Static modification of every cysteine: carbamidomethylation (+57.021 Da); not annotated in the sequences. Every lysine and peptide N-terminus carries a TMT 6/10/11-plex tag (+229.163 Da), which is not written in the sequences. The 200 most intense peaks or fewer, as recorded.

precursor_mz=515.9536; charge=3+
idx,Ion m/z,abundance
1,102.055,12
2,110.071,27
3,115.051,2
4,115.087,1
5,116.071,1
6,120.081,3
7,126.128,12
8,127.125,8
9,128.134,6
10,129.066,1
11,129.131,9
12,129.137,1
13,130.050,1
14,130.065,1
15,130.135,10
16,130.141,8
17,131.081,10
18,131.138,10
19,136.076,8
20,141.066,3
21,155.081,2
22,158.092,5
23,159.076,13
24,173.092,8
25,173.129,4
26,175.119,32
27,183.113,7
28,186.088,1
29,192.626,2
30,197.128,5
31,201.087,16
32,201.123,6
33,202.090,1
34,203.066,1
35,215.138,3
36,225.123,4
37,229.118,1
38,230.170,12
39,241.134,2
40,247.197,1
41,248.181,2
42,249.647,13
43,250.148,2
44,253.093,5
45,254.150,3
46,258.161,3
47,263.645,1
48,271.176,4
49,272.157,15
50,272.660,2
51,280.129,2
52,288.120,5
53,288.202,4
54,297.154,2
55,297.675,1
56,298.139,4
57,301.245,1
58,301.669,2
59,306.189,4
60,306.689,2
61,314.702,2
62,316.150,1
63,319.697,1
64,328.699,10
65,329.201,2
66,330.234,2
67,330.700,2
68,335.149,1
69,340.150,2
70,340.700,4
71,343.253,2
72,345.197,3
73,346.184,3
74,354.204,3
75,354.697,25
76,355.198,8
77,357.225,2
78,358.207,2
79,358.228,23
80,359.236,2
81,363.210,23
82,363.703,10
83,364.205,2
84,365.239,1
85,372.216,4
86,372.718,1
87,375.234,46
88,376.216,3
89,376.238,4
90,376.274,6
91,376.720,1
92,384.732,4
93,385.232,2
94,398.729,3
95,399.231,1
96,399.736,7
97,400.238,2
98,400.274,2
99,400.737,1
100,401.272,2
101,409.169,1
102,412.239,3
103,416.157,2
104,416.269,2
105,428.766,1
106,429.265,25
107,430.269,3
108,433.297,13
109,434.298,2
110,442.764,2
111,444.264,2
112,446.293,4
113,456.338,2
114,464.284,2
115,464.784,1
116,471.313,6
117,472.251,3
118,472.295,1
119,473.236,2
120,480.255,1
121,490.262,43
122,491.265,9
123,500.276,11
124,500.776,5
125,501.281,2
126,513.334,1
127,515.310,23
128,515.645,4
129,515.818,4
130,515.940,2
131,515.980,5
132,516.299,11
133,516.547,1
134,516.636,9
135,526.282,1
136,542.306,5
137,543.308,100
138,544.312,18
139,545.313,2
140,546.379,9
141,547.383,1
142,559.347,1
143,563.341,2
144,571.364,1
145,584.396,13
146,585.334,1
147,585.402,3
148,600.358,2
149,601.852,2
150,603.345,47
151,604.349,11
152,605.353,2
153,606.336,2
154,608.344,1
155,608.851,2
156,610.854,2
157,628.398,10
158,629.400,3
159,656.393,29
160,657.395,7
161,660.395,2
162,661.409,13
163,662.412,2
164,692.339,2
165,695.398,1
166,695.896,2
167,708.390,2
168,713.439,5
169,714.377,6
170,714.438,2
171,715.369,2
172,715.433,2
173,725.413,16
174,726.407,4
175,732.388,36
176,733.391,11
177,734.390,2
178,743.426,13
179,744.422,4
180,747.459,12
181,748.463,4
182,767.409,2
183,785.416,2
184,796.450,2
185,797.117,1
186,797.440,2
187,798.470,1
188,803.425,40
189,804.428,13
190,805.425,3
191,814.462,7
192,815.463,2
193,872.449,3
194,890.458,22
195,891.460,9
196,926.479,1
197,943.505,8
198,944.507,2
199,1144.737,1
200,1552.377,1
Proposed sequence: QANLSAELDSIR
Confidence: 99%
PTMs: only the fixed ones
Monoisotopic mass: 1544.8361 Da
Error: +1.8 ppm
Share of listed intensity explained: 62%
Bonds covered: 11 of 11
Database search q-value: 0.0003
Precursor neutral mass: 1544.839 Da
Residues the ladder does not order: none
Annotated peaks: 543.308 = b3 | 603.345 = y5 | 375.234 = y3 | 490.262 = y4 | 803.425 = y7 | 732.388 = y6 | 175.119 = y1 | 656.393 = b4 | 429.265 = b2 | 358.228 = b1 | 890.458 = y8 | 544.312 = b3 13C | 201.087 = internal AE | 725.413 = b5-H2O | 743.426 = b5 | 804.428 = y7 13C | 159.076 = internal SA | 102.055 = imm(E) | 126.128 = reporter ion | 230.170 = intact tag | 604.349 = y5 13C | 733.391 = y6 13C | 131.138 = reporter ion | 628.398 = a4 | 131.081 = internal SA-CO | 130.135 = reporter ion | 129.131 = reporter ion | 891.460 = y8 13C | 491.265 = y4 13C | 173.092 = internal AE-CO | 127.125 = reporter ion | 130.141 = reporter ion | 943.505 = b7 | 814.462 = b6 | 657.395 = b4 13C | 183.113 = internal LS-H2O | 128.134 = reporter ion | 201.123 = internal LS | 714.377 = y6-H2O | 158.092 = y1-NH3 | 288.120 = internal SAE | 376.238 = y3 13C | 173.129 = internal LS-CO | 288.202 = y2 | 298.139 = internal LDS-H2O | 271.176 = y2-NH3 | 412.239 = b2-NH3 | 629.400 = a4 13C | 472.251 = y4-H2O | 430.269 = b2 13C | 805.425 = y7 13C2 | 872.449 = y8-H2O | 141.066 = internal SA-H2O | 734.390 = y6 13C2 | 815.463 = b6 13C | 715.433 = a5 | 359.236 = b1 13C | 473.236 = y4-NH3 | 545.313 = b3 13C2 | 330.234 = a1 | 944.507 = b7 13C | 401.272 = a2 | 785.416 = y7-H2O | 797.440 = b6-NH3 | 796.450 = b6-H2O | 605.353 = y5 13C2 | 358.207 = y3-NH3 | 357.225 = y3-H2O | 229.118 = internal LD | 585.334 = y5-H2O | 926.479 = b7-NH3 | 526.282 = b3-NH3 | 129.137 = reporter ion | 203.066 = internal DS | 316.150 = internal LDS | 186.088 = internal AN | 202.090 = internal AE 13C

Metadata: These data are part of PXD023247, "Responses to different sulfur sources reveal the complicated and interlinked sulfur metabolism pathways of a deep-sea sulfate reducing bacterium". Sample from Oceanidesulfovibrio marinus. The sample: run type: fraction series; strain: CS1; material: cells. Peptides were generated by digestion with trypsin. Tandem mass spectra were obtained on Q Exactive Plus by means of HCD fragmentation.